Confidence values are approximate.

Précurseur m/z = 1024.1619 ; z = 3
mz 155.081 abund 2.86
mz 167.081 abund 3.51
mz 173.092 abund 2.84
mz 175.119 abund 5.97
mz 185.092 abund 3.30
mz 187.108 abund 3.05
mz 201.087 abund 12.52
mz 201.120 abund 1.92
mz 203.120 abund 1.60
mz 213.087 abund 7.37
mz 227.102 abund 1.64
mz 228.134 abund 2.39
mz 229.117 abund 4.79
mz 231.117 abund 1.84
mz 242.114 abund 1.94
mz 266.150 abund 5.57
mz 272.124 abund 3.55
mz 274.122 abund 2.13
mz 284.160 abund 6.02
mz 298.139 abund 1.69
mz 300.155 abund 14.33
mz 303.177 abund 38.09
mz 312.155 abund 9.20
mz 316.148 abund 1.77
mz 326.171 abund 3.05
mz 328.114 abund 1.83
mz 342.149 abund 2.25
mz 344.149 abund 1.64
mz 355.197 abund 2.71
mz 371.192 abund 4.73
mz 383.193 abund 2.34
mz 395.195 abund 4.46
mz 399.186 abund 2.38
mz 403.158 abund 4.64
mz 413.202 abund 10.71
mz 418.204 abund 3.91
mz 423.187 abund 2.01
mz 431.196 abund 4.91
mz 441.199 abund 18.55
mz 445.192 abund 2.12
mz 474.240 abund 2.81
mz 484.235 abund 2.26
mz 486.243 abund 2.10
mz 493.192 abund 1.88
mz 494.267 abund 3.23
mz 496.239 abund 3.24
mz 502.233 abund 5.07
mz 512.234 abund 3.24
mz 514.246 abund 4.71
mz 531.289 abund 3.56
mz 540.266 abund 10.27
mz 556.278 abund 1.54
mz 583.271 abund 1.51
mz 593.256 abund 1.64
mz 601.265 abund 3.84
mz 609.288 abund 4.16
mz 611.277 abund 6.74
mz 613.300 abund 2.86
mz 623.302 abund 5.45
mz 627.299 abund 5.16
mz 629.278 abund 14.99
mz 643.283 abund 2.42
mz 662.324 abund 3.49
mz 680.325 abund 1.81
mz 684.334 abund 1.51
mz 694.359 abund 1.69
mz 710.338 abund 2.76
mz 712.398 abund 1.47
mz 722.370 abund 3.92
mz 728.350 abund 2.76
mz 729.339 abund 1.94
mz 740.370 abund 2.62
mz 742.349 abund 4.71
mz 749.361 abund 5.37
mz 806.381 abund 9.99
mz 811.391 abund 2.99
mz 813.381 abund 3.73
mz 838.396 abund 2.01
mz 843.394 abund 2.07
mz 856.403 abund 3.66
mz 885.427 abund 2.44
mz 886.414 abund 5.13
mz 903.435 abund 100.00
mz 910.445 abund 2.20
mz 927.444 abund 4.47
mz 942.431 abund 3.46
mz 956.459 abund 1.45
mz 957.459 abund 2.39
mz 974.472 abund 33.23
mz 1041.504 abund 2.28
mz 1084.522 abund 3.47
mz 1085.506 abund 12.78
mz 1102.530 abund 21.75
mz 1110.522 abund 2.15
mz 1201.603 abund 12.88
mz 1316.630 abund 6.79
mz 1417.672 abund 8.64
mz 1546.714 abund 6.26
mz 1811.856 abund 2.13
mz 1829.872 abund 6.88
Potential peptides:
#1 AEVMAPDVEVSLPSVETDVQAPGSMLDGAR (almost certain, 99%)
Mods: none; Elemental formula: C129H212N34O48S2; Precursor error: +0.1 ppm; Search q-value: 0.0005; Protein match: Protein AHNAK2 (AHNAK2, Q8IVF2)
Fragment annotation:
155.081  internal PG
167.081  internal PS-H2O
173.092  a(2)
175.119  y(1)
185.092  internal PS
187.108  internal VS
201.087  b(2)
203.120  internal VM-CO
213.087  internal PD
228.134  internal VQ
229.117  internal EV
231.117  internal VM
242.114  internal PGS
266.150  y(5) 2+
284.160  internal PSV
298.139  internal EVS-H2O
300.155  b(3)
303.177  y(3)
312.155  internal PDV
316.148  internal EVS
383.193  internal APDV
413.202  internal PSVE
418.204  y(4)
431.196  b(4)
441.199  internal PDVE
445.192  internal VETD
474.240  a(5)
502.233  b(5)
531.289  y(5)
540.266  internal PDVEV
601.265  internal PGSMLD
627.299  internal PDVEVS
629.278  internal PSVETD
662.324  y(6)
749.361  y(7)
806.381  y(8)
813.381  b(8)
885.427  y(9)-H2O
886.414  y(9)-NH3
903.435  y(9)
942.431  b(9)
956.459  y(10)-H2O
974.472  y(10)
1084.522  y(11)-H2O
1085.506  y(11)-NH3
1102.530  y(11)
1110.522  b(11)-H2O
1201.603  y(12)
1316.630  y(13)
1417.672  y(14)
1546.714  y(15)
1811.856  y(18)-H2O
1829.872  y(18)

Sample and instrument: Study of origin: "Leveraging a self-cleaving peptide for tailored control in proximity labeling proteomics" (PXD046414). The sample analysed here came from Homo sapiens. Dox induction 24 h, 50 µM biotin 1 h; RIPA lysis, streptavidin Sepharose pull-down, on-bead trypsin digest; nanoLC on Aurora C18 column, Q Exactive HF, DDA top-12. Sample conditions: material: cells; extract: streptavidin pull-down of biotinylated proteins. The protease here was trypsin. These spectra were measured on Q Exactive HF. These are deconvoluted peaks, so an ion of higher charge, the precursor included, can appear at its 1+ m/z.